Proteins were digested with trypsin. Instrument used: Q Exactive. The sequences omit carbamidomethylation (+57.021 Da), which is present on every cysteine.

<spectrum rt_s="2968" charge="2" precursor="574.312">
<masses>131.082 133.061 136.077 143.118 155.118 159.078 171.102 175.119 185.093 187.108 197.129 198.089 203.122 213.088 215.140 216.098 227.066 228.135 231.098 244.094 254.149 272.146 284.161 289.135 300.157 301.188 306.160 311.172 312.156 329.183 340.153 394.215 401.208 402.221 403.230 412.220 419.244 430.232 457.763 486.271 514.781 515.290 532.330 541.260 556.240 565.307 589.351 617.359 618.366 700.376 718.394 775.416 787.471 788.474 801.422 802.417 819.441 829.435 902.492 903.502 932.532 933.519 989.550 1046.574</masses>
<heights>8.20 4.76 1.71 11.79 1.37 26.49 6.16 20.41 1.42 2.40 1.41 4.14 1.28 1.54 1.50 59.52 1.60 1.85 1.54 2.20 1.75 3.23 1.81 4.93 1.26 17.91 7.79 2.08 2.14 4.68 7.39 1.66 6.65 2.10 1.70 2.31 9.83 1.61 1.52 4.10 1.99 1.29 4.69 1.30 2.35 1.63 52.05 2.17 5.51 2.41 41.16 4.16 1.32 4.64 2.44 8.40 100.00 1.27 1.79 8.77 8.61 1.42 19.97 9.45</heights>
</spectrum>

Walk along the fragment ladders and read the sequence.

From precursor m/z 574.312 and charge 2+, the neutral mass comes to 1146.609 Da.

y series from the C-terminal end, starting value H2O + H+ (19.018):
y1 175.119: +156.101 = R
y2 306.160: +131.041 = M
y3 419.244: +113.084 = L/I
y4 532.330: +113.086 = L/I
y5 589.351: +57.021 = G
y6 718.394: +129.043 = E
y7 819.441: +101.047 = T
y8 932.532: +113.091 = L/I
y9 989.550: +57.018 = G
y10 1046.574: +57.024 = G
What is left from the last y ion to MH+: 101.04 = T

In the b series, reading runs from the N-terminus and begins at a proton (1.007):
b2 159.078: +158.071 = a gap that may be A + S, or G + T (this step gives no order)
b3 216.098: +57.020 = G
b4 329.183: +113.085 = L/I
b5 430.232: +101.049 = T

With a calculated mass of 1146.607 Da, TGGLTEGLIMR is the matched peptide. The mass differences alone cannot distinguish L from I.

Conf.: 99%
Assigned peaks:
* 131.082 = a2
* 159.078 = b2
* 175.119 = y1
* 197.129 = internal-LT-H2O
* 198.089 = b3-H2O
* 213.088 = internal-TE-H2O
* 215.140 = internal-LT
* 216.098 = b3
* 228.135 = internal-GGL
* 231.098 = internal-TE
* 289.135 = y2-NH3
* 300.157 = internal-EGL
* 301.188 = a4
* 306.160 = y2
* 311.172 = b4-H2O
* 329.183 = b4
* 402.221 = y3-NH3
* 412.220 = b5-H2O
* 419.244 = y3
* 430.232 = b5
* 457.763 = y8-H2O++
* 486.271 = y9-H2O++
* 514.781 = y10-H2O++
* 532.330 = y4
* 541.260 = b6-H2O
* 565.307 = p-H2O++
* 589.351 = y5
* 718.394 = y6
* 802.417 = y7-NH3
* 819.441 = y7
* 932.532 = y8
* 989.550 = y9
* 1046.574 = y10